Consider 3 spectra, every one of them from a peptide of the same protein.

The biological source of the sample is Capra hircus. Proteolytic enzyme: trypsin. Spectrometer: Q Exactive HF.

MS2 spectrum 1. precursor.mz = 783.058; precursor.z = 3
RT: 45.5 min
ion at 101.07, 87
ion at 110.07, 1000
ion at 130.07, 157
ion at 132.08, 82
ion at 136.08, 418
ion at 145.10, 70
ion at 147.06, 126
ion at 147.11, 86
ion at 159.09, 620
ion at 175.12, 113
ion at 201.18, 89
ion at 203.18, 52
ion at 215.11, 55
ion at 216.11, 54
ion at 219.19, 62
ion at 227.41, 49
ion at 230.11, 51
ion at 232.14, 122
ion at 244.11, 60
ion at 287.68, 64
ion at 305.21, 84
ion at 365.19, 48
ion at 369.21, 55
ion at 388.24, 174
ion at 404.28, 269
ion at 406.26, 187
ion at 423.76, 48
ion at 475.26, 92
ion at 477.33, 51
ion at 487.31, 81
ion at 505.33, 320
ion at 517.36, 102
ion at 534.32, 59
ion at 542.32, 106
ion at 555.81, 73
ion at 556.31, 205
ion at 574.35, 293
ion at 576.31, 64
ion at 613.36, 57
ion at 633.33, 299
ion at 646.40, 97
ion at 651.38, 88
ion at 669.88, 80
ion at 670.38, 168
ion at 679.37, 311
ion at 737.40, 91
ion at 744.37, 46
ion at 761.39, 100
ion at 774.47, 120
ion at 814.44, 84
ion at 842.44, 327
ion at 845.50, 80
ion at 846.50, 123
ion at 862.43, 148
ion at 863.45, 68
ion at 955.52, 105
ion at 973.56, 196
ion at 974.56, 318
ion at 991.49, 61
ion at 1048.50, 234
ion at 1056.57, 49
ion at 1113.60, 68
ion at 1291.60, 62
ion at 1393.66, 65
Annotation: 101.07: imm. Q, 136.08: imm. Y, 159.09: imm. W, 175.12: y1, 215.11: y2-NH3, 216.11: internal GW-CO, 230.11: internal TQ, 232.14: y2, 244.11: internal GW, 305.21: tag ion, 406.26: b1, 475.26: y5, 477.33: a2, 487.31: b2-H2O, 505.33: b2, 576.31: y6, 633.33: y7, 651.38: a3, 679.37: b3, 744.37: y8-NH3, 761.39: y8, 814.44: a4, 842.44: b4, 862.43: y9, 955.52: b5, 991.49: y10, 1048.50: y11, 1056.57: b6, 1113.60: b7, 1291.60: y13
Top candidate: (+304.21)-TVC(+71.04)YITGWGETQGTSGVGR (probable)

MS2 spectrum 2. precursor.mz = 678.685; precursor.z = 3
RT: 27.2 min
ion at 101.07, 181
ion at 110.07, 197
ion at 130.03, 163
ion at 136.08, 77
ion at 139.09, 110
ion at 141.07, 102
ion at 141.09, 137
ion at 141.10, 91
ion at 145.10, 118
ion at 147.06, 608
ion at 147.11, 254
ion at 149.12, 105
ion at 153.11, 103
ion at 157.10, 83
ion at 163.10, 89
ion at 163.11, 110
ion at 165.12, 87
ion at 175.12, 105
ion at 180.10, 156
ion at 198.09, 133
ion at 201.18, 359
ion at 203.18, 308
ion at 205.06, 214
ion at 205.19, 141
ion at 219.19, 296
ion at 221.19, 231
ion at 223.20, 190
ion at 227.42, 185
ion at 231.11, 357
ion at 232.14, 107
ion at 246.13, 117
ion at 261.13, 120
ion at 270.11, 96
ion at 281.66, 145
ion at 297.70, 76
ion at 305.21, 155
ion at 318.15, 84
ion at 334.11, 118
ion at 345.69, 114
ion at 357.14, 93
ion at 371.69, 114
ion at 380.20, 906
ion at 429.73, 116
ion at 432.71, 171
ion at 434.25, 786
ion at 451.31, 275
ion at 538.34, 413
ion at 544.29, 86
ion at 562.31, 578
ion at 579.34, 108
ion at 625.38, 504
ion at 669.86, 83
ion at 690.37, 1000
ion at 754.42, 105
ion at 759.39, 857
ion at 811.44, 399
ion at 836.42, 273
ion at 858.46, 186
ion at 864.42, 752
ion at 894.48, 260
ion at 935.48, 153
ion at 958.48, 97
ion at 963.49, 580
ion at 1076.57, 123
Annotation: 101.07: imm. Q, 334.11: internal M(+15.99)GE, 434.25: b1, 451.31: y1, 538.34: y2, 544.29: b2-H2O, 562.31: b2, 625.38: y3, 690.37: b3, 754.42: y4, 811.44: y5, 836.42: a4, 864.42: b4, 894.48: y6-CH4SO, 935.48: a5, 958.48: y6, 963.49: b5, 1076.57: b6
Top candidate: (+304.21)-EQQC(+71.04)VIM(+15.99)GESSK(+304.21) (probable)

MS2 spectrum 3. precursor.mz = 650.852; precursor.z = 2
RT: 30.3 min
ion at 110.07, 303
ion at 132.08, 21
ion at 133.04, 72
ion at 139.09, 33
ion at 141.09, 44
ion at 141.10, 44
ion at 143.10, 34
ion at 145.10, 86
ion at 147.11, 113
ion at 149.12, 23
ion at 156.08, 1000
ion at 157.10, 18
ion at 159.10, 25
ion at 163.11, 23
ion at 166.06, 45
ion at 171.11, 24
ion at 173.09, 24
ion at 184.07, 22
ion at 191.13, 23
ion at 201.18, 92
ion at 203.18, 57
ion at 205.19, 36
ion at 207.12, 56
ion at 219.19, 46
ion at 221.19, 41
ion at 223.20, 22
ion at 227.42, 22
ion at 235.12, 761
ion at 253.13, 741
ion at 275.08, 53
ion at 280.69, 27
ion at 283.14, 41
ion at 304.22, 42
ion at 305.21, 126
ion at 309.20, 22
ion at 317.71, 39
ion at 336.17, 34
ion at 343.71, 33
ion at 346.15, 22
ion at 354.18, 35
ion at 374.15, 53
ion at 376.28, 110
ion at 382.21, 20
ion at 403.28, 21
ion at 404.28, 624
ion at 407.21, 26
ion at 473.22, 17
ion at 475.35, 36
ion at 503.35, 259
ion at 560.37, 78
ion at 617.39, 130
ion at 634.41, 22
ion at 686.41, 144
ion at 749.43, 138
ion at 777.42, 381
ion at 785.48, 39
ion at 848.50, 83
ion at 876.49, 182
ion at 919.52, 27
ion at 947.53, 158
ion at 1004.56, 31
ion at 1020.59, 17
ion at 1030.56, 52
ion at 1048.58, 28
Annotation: 110.07: imm. H, 133.04: imm. C(cam), 156.08: y1, 157.10: internal VG, 171.11: internal VA, 173.09: internal AT, 235.12: y2-H2O, 253.13: y2, 275.08: internal GGC(+57.02), 305.21: tag ion, 336.17: y3-H2O, 354.18: y3, 374.15: internal VGGC(+57.02), 376.28: a1, 404.28: b1, 407.21: y4-H2O, 475.35: a2, 503.35: b2, 560.37: b3, 617.39: b4, 749.43: a5, 777.42: b5, 848.50: a6, 876.49: b6, 947.53: b7, 1030.56: b8-H2O, 1048.58: b8
Top candidate: (+304.21)-VVGGC(+57.02)VATPH (secure)

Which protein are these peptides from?
Plasminogen (PLG, A0A452E7A0).

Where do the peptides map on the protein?
EQQCVIMGESSK (77-88), VVGGCVATPH (587-596), TVCYITGWGETQGTSGVGR (703-721).

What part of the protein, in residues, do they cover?
The peptides include 41 of the 816 residues of the protein (5%).